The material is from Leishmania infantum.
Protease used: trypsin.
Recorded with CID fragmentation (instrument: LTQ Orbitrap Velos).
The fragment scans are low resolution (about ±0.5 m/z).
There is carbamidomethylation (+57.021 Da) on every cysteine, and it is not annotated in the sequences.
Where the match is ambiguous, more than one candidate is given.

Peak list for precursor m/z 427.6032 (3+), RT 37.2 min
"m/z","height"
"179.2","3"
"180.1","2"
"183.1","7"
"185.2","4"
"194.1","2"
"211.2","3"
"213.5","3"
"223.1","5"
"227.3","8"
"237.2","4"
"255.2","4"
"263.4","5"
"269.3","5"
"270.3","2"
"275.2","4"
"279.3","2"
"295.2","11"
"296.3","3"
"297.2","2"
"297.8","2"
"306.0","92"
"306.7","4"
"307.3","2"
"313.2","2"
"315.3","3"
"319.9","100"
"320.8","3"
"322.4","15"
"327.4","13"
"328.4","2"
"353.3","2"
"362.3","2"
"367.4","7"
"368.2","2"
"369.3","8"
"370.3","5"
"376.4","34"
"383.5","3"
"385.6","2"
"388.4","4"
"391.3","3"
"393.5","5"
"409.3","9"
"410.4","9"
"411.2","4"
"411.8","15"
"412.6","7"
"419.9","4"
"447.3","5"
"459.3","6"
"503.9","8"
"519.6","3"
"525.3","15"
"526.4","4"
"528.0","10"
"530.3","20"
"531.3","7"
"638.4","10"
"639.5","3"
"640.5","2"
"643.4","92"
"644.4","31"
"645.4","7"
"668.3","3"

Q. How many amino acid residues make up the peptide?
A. Its length is 13 residues.

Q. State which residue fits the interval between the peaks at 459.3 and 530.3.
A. Subtraction gives 71.0, which matches the residue mass of alanine (A) (71.0).

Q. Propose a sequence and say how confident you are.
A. LLSNPILAAIGAK 99%

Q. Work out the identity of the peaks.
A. y3+ 275.2, b6++ 319.9, y7++ 322.4, b7++ 376.4, b8++ 411.8, y5+ 459.3, b5+ 525.3, b5+ 13C 526.4, y11++ 528.0, y6+ 530.3, y6+ 13C 531.3, b6+ 638.4, b6+ 13C 639.5, y7+ 643.4, y7+ 13C 644.4

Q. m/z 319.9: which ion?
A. Peak m/z 319.9 -> b6++: the first 6 residues (LLSNPI), charge 2+.

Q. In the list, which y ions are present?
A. y3, y5, y6, y7 and y11.